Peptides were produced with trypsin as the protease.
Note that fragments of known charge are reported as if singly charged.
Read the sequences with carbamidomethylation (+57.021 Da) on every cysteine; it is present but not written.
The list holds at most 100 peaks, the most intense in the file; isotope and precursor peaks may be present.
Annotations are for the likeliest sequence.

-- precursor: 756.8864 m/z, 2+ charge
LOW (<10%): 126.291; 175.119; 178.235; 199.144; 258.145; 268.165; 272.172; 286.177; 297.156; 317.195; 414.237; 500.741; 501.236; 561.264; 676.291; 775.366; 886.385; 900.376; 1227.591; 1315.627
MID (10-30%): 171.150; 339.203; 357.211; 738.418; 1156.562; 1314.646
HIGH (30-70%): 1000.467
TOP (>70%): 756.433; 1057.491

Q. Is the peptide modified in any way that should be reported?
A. None to report.

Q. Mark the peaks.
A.
- y_1, 175.119
- y_3, 317.195
- y_5, 561.264
- y_6, 676.291
- y_7, 775.366
- y_9, 1000.467
- y_9(2+), 500.741
- y_10, 1057.491
- y_11, 1156.562
- y_12, 1227.591
- y_13, 1314.646
- b_2, 199.144
- b_3, 286.177
- b_4, 357.211
- b_8, 738.418
- y_8-NH3, 886.385
- b_3-H2O, 268.165
- b_4-H2O, 339.203
- a_2, 171.150
- internal VSA, 258.145

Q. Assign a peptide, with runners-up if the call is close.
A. VVSAVGPQVDEDAAR [confident]

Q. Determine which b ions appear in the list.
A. b2, b3, b4 and b8.